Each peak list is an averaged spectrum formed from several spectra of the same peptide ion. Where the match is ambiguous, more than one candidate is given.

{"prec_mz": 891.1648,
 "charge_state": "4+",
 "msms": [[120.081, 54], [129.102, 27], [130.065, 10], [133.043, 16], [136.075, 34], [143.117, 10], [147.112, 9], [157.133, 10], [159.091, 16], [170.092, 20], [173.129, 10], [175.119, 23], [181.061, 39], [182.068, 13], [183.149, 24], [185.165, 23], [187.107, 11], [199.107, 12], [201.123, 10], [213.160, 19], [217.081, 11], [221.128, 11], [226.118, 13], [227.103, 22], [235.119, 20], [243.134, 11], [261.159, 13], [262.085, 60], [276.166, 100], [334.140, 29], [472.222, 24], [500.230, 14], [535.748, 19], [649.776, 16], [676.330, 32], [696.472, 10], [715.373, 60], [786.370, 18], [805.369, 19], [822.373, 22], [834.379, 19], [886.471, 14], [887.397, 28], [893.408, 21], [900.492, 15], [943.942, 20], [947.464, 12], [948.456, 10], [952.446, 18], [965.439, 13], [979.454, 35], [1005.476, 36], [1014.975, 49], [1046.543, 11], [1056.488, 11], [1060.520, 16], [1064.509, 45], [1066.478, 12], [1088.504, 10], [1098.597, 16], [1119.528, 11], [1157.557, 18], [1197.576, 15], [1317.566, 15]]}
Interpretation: NM(ox)PIGSGLGSSAC(cam)SVVAALMAMNEHC(cam)GKPLNDTR (confidence 0.90)
Calculated monoisotopic mass: 3560.6302 Da
Share of listed intensity explained: 40%
Bonds covered: 15 of 33
Labelled peaks: 276.166 [y2], 262.085 [b2], 715.373 [y6], 1014.975 [y18++], 1064.509 [y19++], 979.454 [y17++], 887.397 [y15++], 472.222 [b4], 175.119 [y1], 943.942 [y16++], 1157.557 [y21++], 1060.520 [y9], 133.043 [imm C(cam)], 900.492 [y8], 1317.566 [b14-H2O], 1197.576 [y10], 1088.504 [b12]

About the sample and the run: The specimen is from Escherichia coli. Peptide fragmentation: HCD.